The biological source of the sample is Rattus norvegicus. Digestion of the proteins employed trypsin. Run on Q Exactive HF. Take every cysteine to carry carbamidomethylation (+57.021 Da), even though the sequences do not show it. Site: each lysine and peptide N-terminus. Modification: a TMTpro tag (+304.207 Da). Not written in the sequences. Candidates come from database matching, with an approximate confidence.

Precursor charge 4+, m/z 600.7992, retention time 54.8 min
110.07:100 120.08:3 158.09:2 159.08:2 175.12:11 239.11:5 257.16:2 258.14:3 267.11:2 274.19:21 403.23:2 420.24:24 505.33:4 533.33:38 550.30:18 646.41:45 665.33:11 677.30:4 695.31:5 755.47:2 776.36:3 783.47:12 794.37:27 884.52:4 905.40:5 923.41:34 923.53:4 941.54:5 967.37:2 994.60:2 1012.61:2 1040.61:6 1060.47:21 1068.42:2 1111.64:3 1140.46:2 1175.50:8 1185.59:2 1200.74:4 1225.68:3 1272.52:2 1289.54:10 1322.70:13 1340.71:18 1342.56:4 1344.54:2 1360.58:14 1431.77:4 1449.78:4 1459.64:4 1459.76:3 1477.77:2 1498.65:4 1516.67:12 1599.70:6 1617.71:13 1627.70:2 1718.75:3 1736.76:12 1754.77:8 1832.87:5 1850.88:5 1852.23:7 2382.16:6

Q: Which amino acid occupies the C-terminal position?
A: Arginine, symbol R.

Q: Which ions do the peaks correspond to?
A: 175.12 y1, 274.19 y2, 403.23 y3, 550.30 y4, 665.33 y5, 794.37 y6, 923.41 y7, 1060.47 y8, 1175.50 y9, 1289.54 y10, 1360.58 y11, 1459.64 y12, 1516.67 y13, 1617.71 y14, 1754.77 y15, 420.24 b1, 533.33 b2, 646.41 b3, 783.47 b4, 884.52 b5, 941.54 b6, 1040.61 b7, 1111.64 b8, 1225.68 b9, 1340.71 b10, 1477.77 b11, 1850.88 b14, 158.09 y1-NH3, 257.16 y2-NH3, 776.36 y6-H2O, 905.40 y7-H2O, 1272.52 y10-NH3, 1342.56 y11-H2O, 1498.65 y13-H2O, 1599.70 y14-H2O, 1736.76 y15-H2O, 923.53 b6-H2O, 1322.70 b10-H2O, 1459.76 b11-H2O, 1832.87 b14-H2O, 505.33 a2, 755.47 a4, 1012.61 a7, 1449.78 a11, 159.08 TG internal, 239.11 HT internal, 258.14 TGV internal, 267.11 HE internal, 110.07 imm. H, 120.08 imm. F

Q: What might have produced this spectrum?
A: DLIHTGVANDHEEDFEVR
Est. probability: 0.99

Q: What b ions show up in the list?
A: b1, b2, b3, b4, b5, b6, b7, b8, b9, b10, b11 and b14.

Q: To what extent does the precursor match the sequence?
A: From the calculated m/z, 600.7992, an error of 0.0 ppm follows.